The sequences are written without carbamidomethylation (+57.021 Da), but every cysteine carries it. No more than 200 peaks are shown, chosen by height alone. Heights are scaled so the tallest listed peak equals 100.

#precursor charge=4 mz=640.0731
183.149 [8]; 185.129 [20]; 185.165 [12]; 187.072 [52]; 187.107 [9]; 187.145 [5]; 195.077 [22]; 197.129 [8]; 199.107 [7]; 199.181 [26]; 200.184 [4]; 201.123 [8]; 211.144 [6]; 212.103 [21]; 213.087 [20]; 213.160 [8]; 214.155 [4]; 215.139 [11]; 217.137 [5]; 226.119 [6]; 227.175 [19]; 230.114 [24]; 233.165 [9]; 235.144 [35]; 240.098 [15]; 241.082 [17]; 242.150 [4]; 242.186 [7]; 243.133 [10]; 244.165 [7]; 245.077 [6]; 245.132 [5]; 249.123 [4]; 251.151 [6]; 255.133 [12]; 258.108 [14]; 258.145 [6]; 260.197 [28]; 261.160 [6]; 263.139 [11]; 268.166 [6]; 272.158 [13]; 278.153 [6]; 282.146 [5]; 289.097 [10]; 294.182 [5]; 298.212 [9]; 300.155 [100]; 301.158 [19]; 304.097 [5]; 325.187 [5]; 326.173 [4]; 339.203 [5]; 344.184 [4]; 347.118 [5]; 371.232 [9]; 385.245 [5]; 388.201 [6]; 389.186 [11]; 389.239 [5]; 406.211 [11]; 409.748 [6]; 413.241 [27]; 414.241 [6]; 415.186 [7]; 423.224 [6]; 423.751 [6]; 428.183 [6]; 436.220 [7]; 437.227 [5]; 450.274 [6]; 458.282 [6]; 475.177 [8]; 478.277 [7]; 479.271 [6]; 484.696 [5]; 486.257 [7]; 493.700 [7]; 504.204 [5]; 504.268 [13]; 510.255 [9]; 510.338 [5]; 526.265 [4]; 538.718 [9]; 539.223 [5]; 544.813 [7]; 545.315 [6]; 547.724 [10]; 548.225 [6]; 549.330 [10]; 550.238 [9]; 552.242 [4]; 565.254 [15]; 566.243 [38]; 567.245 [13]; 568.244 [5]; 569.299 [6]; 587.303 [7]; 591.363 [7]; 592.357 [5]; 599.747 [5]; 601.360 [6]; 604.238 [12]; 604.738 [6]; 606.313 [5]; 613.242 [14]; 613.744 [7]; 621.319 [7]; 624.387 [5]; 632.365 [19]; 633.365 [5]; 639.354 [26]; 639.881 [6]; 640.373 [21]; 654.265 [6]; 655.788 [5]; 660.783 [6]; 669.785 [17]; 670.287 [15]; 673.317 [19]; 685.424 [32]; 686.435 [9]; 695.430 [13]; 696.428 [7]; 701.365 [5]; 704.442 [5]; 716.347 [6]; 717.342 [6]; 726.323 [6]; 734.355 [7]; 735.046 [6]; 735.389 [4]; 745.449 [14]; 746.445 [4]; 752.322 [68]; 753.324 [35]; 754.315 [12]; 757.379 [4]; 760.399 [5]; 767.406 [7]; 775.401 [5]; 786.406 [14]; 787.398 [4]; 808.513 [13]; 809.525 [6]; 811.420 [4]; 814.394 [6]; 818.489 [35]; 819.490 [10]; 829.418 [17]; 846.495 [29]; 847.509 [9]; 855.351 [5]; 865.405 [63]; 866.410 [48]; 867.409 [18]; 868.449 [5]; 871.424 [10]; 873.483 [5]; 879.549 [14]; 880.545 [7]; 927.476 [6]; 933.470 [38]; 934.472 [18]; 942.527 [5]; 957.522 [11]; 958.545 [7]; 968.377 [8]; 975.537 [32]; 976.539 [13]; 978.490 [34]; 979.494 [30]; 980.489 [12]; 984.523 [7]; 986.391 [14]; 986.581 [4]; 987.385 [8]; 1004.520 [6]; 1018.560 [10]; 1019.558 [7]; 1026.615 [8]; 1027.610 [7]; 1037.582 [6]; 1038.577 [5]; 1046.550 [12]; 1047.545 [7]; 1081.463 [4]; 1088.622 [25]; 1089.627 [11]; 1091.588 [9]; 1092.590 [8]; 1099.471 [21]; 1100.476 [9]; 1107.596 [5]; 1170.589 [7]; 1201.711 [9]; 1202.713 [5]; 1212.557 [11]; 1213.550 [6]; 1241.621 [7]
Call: QEPTTDHTDSMLLLETLKDELK
ID confidence: very likely, 90%
Modifications: none | Calculated mass: 2556.2629 Da | Error: +0.2 ppm | Explained intensity: 25% | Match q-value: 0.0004 | Source protein: Small kinetochore-associated protein (Knstrn, Q9D9Z1) | Measured neutral mass: 2556.263 Da | Stretches of unproven order: Q1-E2, T5-L12, L21-K22
Annotation:
a2	230.114
b2-H2O	240.098
b2-NH3	241.082
y2-H2O	242.186
b2	258.108
y2	260.197
int(PTT-H2O)	282.146
int(PTT)	300.155
int(PTT) M+1	301.158
int(LET-H2O)	326.173
int(LET)	344.184
y3-H2O	371.232
y3	389.239
int(PTTD)	415.186
y7++	423.751
y8-H2O++	479.271
y4-H2O	486.257
b9-H2O++	504.204
y4	504.268
y9++	544.813
y9++ M+1	545.315
b10-H2O++	547.724
b10-H2O++ M+1	548.225
int(PTTDH)	552.242
y10-H2O++	592.357
y10++	601.360
b11-H2O++	613.242
b11-H2O++ M+1	613.744
y5	632.365
y5 M+1	633.365
b12-H2O++	669.785
b12-H2O++ M+1	670.287
y18+++	701.365
b13-H2O++	726.323
y19+++	735.046
y6	745.449
y20+++	767.406
y7	846.495
y8-H2O	957.522
y8	975.537
y8 M+1	976.539
y9	1088.622
y9 M+1	1089.627
y10	1201.711
y10 M+1	1202.713
Probably co-isolated: VLQHILNPAFLYSFEK [z=3] - b2 213.160, y3 423.224, b4 478.277, y4 510.255, b5 591.363, y5 673.317, b6 704.442, y6 786.406, b7 818.489, y7 933.470, b9 986.581

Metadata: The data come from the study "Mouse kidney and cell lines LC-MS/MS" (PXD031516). This sample is of Mus musculus origin. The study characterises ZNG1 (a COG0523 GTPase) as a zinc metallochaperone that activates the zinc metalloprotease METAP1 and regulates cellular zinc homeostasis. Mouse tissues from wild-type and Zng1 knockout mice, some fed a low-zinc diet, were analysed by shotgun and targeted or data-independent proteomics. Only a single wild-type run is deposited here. Experimental condition: genotype: wild type. Digestion protease: trypsin. Fragmentation type: HCD.